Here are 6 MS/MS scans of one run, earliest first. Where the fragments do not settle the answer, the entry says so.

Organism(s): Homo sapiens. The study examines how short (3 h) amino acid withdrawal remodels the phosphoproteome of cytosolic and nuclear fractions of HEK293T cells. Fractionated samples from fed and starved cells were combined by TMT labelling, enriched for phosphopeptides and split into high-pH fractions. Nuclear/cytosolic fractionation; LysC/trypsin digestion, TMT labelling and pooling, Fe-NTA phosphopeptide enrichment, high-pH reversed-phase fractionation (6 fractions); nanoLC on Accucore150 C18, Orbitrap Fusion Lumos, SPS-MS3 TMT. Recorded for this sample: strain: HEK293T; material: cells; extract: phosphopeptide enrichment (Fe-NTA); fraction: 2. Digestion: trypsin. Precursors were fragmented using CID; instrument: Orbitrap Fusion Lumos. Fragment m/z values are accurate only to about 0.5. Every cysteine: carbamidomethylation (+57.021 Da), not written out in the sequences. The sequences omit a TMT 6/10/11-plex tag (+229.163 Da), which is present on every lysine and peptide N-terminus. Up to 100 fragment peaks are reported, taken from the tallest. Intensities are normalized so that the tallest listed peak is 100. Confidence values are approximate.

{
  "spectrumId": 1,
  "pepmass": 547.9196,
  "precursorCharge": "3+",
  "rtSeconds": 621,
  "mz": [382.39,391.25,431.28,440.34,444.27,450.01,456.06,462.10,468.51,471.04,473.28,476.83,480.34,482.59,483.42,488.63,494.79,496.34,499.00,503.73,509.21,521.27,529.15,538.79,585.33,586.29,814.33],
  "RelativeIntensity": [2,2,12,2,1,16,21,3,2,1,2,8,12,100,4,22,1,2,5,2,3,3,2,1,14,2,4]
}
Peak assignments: [(462.10, "y7(2+)"), (480.34, "b5-H3PO4(2+)"), (496.34, "y8-H3PO4(2+)"), (585.33, "y5"), (586.29, "y5 13C")]
Call: S[+79.9663]RS[+79.9663]RT[+79.9663]PLISR (prob. 0.45); or SRS[+79.9663]RT[+79.9663]PLIS[+79.9663]R (prob. 0.05)
Same sequence; the site is what is uncertain.

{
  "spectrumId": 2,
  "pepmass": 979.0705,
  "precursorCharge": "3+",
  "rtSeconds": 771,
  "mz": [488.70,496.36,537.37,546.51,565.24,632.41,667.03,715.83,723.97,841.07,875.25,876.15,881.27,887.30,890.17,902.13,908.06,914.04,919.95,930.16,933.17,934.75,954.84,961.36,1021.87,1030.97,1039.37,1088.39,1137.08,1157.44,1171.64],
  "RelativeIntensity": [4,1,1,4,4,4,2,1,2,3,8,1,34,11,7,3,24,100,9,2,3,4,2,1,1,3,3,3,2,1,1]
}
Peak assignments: [(546.51, "y5(2+)"), (565.24, "b3-H3PO4"), (841.07, "y11-H3PO4(2+)"), (875.25, "b5"), (876.15, "b5 13C"), (881.27, "y11-H2O(2+) or y11-NH3(2+)"), (890.17, "y11(2+)"), (914.04, "b13-H2O(2+)"), (1030.97, "y13(2+)"), (1039.37, "y14-H3PO4(2+)")]
Call: EHS[+79.9663]PDS[+79.9663]DAYNS[+79.9663]GDDKNEK (prob. 0.90); or EHS[+79.9663]PDSDAY[+79.9663]NS[+79.9663]GDDKNEK (prob. 0.05)
Same sequence; the site is what is uncertain.

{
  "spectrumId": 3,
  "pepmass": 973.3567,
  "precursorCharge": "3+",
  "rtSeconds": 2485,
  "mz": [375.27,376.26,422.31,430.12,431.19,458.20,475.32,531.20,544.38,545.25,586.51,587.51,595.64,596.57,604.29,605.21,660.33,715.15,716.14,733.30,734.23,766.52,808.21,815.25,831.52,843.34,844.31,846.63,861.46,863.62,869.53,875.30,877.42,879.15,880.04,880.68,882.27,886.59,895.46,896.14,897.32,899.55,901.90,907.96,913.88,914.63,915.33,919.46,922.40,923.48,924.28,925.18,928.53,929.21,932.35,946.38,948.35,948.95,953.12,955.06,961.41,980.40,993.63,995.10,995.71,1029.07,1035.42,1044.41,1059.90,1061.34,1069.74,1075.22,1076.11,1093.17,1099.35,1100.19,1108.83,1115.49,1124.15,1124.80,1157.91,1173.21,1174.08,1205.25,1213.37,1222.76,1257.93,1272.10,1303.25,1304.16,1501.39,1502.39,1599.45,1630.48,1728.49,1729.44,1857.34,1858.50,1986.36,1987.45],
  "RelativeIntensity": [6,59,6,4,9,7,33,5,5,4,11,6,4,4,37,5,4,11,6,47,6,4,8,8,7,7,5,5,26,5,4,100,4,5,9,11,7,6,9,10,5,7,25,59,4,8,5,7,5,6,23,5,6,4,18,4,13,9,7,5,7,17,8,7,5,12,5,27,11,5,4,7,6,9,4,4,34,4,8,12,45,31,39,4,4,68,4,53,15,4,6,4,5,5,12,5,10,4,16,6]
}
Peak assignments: [(376.26, "y1"), (430.12, "b2"), (431.19, "y5(2+)"), (475.32, "y2"), (531.20, "y7(2+)"), (604.29, "y3"), (605.21, "y3 13C"), (660.33, "y9(2+)"), (733.30, "y4"), (734.23, "y4 13C"), (808.21, "y11(2+)"), (843.34, "y5-H2O"), (861.46, "y5"), (879.15, "b5"), (880.68, "b13-H3PO4(2+)"), (907.96, "y13(2+)"), (929.21, "b13(2+)"), (932.35, "y6"), (948.35, "b6-H3PO4"), (980.40, "b15-H3PO4(2+)"), (993.63, "b14(2+)"), (1029.07, "y16-H3PO4(2+) or b15(2+)"), (1044.41, "b16-H3PO4(2+) or y7-NH3"), (1061.34, "y7"), (1093.17, "b16(2+)"), (1108.83, "b17-H3PO4(2+)"), (1157.91, "b17(2+)"), (1173.21, "b18-H3PO4(2+)"), (1174.08, "b8"), (1205.25, "b9-H3PO4"), (1222.76, "b18(2+) or b19-H3PO4(2+)"), (1272.10, "b19(2+)"), (1303.25, "b9"), (1304.16, "b9 13C"), (1501.39, "b11-H3PO4"), (1502.39, "b11-H3PO4 13C"), (1599.45, "b11"), (1630.48, "b12-H3PO4"), (1728.49, "b12"), (1729.44, "b12 13C"), (1857.34, "b13"), (1858.50, "b13 13C"), (1986.36, "b14"), (1987.45, "b14 13C")]
Call: AES[+79.9663]S[+79.9663]DS[+79.9663]GAES[+79.9663]EEEEAQEEVK (prob. 0.98)

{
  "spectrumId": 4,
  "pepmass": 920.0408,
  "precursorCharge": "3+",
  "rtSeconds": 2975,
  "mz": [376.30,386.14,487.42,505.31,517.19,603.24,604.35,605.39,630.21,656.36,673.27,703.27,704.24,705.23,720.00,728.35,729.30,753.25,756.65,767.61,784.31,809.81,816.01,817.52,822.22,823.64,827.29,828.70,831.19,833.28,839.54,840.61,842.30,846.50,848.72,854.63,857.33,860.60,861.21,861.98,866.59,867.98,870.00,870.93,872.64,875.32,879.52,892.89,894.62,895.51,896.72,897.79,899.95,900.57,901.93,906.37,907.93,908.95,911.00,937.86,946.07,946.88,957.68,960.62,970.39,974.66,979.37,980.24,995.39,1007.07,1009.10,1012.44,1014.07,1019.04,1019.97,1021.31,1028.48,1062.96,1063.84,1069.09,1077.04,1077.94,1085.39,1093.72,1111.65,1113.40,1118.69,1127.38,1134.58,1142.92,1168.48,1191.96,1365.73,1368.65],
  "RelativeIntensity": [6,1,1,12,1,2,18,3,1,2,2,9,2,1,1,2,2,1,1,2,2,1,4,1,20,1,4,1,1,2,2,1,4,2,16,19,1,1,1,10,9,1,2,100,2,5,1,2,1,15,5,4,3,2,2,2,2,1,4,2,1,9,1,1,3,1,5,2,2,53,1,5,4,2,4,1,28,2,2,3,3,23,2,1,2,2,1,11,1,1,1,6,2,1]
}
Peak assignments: [(376.30, "y1"), (505.31, "y2"), (604.35, "y3"), (605.39, "y3 13C"), (673.27, "b4"), (703.27, "y4"), (822.22, "b5-H2O"), (827.29, "y12-H3PO4(2+)"), (833.28, "b12-H3PO4(2+)"), (866.59, "y5"), (911.00, "y13-H3PO4(2+)"), (937.86, "b13-H2O(2+)"), (946.88, "b13(2+)"), (1007.07, "b6"), (1028.48, "b14(2+)"), (1077.94, "b15(2+)"), (1127.38, "b16(2+) or y16-H2O(2+)"), (1191.96, "b17(2+)")]
Call: RTADS[+79.9663]S[+79.9663]S[+79.9663]SEDEEEYVVEK (prob. 0.65); or RTADS[+79.9663]S[+79.9663]SS[+79.9663]EDEEEYVVEK (prob. 0.15); or RTADS[+79.9663]SS[+79.9663]S[+79.9663]EDEEEYVVEK (prob. 0.10)
Same sequence; the site is what is uncertain.

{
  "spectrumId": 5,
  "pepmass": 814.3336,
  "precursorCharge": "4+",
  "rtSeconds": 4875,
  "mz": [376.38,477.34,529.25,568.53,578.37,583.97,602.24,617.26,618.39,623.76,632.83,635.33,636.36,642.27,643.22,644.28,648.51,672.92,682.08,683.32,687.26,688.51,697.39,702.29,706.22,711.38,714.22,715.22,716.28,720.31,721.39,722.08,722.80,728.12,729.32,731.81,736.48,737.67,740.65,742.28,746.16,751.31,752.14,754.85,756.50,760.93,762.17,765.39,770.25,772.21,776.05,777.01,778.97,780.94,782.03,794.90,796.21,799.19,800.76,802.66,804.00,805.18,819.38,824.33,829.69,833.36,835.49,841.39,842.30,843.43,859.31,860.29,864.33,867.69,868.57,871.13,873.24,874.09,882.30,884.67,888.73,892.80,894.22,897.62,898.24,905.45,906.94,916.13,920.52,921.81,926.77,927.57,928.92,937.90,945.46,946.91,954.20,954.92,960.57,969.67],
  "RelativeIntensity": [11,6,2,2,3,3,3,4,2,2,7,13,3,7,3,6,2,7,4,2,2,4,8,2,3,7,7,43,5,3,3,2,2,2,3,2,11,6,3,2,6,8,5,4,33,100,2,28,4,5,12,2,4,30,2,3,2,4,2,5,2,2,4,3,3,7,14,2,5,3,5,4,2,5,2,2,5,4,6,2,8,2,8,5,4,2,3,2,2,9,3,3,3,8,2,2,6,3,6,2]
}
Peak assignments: [(376.38, "y1"), (477.34, "y2"), (529.25, "b3"), (578.37, "y3"), (635.33, "y4"), (636.36, "y4 13C"), (697.39, "b11-H3PO4(2+)"), (776.05, "y13-H3PO4(2+)"), (937.90, "y15-H2O(2+)")]
Call: ALDISLS[+79.9663]S[+79.9663]GEEDEGDEEDS[+79.9663]TAGTTK (prob. 0.30); or ALDIS[+79.9663]LS[+79.9663]SGEEDEGDEEDS[+79.9663]TAGTTK (prob. 0.25); or ALDIS[+79.9663]LSS[+79.9663]GEEDEGDEEDS[+79.9663]TAGTTK (prob. 0.15); or ALDISLS[+79.9663]S[+79.9663]GEEDEGDEEDST[+79.9663]AGTTK (prob. 0.10)
Same sequence; the site is what is uncertain.

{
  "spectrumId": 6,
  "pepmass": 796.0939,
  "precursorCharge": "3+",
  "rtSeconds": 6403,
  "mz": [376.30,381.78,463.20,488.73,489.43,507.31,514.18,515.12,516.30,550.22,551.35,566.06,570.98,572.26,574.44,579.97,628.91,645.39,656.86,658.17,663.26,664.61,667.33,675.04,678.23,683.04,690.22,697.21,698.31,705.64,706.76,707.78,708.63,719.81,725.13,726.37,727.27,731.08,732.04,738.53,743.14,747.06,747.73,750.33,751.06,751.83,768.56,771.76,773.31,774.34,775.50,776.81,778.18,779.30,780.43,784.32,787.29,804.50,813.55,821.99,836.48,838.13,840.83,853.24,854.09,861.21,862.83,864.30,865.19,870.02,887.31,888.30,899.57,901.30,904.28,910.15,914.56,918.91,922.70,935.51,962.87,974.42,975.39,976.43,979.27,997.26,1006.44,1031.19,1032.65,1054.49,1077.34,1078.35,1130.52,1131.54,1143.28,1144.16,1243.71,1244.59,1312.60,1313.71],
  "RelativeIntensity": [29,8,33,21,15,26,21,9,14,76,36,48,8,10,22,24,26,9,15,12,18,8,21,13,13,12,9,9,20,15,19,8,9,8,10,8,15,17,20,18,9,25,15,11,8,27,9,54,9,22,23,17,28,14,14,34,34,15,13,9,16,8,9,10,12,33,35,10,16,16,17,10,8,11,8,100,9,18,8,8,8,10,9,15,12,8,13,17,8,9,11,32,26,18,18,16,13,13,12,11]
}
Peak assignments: [(463.20, "y2"), (516.30, "b9(2+)"), (550.22, "y3"), (551.35, "y3 13C"), (566.06, "b10(2+)"), (628.91, "y9(2+)"), (656.86, "b12-H3PO4(2+)"), (663.26, "y4"), (678.23, "y10(2+)"), (706.76, "y11(2+)"), (750.33, "y12(2+)"), (774.34, "b6"), (813.55, "b15-H3PO4(2+)"), (862.83, "b15(2+)"), (870.02, "b16-H3PO4(2+)"), (910.15, "b16-H2O(2+)"), (918.91, "b16(2+)"), (974.42, "b8"), (976.43, "y7"), (1130.52, "b10"), (1131.54, "b10 13C"), (1243.71, "b11")]
Call: PSGGFVISGVLS[+79.9663]PDTISSK (prob. 0.98)